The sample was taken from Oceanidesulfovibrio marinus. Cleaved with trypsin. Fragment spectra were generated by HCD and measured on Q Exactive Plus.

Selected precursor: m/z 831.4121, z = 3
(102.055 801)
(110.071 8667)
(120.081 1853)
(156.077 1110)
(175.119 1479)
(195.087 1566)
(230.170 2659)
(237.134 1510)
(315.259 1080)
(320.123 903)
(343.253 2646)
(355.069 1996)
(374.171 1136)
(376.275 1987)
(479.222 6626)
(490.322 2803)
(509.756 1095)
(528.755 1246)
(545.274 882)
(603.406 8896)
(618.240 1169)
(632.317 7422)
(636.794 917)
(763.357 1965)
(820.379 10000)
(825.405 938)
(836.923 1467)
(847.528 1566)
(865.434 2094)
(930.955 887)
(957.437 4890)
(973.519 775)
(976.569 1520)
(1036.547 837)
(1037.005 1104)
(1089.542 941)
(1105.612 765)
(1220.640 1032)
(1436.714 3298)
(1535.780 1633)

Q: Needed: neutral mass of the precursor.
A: Using (m/z − 1.00728) × 3, the mass is 2491.214 Da.

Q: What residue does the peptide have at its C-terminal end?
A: Residue: arginine (R).

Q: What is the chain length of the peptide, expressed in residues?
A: 19 residues in total.

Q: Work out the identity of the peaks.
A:
175.119 → y1
632.317 → y5
763.357 → y6
820.379 → y7
957.437 → y8
479.222 → y8^2
528.755 → y9^2
636.794 → y11^2
343.253 → b1
490.322 → b2
603.406 → b3
847.528 → b5
976.569 → b6
1105.612 → b7
1220.640 → b8
1436.714 → b10
1535.780 → b11
836.923 → b12^2
865.434 → b13^2
930.955 → b14^2
315.259 → a1
825.405 → precursor-18^3
195.087 → int HG
237.134 → int VH
374.171 → int PFE
618.240 → int PFEED
102.055 → E immonium
110.071 → H immonium
120.081 → F immonium
230.170 → whole tag

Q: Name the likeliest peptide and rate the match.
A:
* [TMT6plex]-LFLPFEEDTDVHGMPLC[Carbamidomethyl]SR	99%

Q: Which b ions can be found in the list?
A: b1, b2, b3, b5, b6, b7, b8, b10, b11, b12, b13 and b14.

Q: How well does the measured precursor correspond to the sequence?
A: Computed m/z 831.4099, giving +2.7 ppm error.